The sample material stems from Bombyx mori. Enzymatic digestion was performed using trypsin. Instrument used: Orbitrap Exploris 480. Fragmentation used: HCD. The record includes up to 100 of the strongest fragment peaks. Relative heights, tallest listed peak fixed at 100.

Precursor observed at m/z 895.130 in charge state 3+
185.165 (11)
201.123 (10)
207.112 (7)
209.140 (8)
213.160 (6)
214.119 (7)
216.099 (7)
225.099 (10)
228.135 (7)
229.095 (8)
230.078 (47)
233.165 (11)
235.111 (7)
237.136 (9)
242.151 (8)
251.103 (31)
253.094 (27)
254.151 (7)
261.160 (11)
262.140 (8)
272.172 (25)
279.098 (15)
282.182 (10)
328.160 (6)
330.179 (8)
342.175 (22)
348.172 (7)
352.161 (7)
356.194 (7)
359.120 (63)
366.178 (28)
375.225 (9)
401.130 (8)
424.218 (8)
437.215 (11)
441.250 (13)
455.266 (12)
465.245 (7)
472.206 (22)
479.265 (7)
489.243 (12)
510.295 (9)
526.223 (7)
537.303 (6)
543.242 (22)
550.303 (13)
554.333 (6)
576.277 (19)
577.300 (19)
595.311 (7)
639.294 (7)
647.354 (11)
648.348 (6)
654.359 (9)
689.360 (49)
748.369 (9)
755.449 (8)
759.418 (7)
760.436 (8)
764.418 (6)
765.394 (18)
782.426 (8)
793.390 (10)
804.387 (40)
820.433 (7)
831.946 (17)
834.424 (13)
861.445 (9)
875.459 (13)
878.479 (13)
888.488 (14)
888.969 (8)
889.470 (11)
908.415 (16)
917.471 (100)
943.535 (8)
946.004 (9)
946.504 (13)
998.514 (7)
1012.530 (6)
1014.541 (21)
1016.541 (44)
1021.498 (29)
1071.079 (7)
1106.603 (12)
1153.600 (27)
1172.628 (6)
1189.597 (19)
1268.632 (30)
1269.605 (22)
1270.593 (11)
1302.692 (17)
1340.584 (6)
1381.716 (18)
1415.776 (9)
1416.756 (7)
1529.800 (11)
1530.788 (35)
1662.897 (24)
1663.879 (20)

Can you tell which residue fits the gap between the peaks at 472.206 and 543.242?
Peak-to-peak difference 71.036; matches alanine (A), residue mass 71.037.

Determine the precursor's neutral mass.
2682.368 Da = 3 × (m/z − 1.00728).

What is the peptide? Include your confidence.
NDEIALHDLPAIIDHVLDISGQER [0.99]

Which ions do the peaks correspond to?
{"internal-VL-CO": 185.17, "internal-IS": 201.12, "internal-HV-CO": 209.14, "internal-VL": 213.16, "internal-HD-CO": 225.10, "b2": 230.08, "internal-HV": 237.14, "internal-HD": 253.09, "internal-LPA": 282.18, "internal-DHV": 352.16, "b3": 359.12, "internal-LHD": 366.18, "internal-ALHD": 437.22, "internal-IDHV": 465.25, "b4": 472.21, "internal-LHDL": 479.27, "y4": 489.24, "internal-PAIID": 510.30, "b5-NH3": 526.22, "b5": 543.24, "y5": 576.28, "y10 2+": 577.30, "b6-NH3": 639.29, "internal-PAIIDH": 647.35, "y6": 689.36, "a7": 765.39, "b7": 793.39, "y7": 804.39, "y15 2+": 831.95, "b15 2+": 834.42, "y16 2+": 888.49, "b8": 908.42, "y8": 917.47, "y17 2+": 946.00, "y17 2+ isotope": 946.50, "y18 2+": 1014.54, "y9": 1016.54, "b9": 1021.50, "y19 2+": 1071.08, "y20 2+": 1106.60, "y10": 1153.60, "b11": 1189.60, "y11": 1268.63, "y12": 1381.72, "b14": 1530.79, "y15": 1662.90}

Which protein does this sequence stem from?
Egg-specific protein (693022, Q17219), residues 298 to 321.

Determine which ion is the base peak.
Peak at m/z 917.471, assigned y8: the last 8 residues (LDISGQER), charge 1+.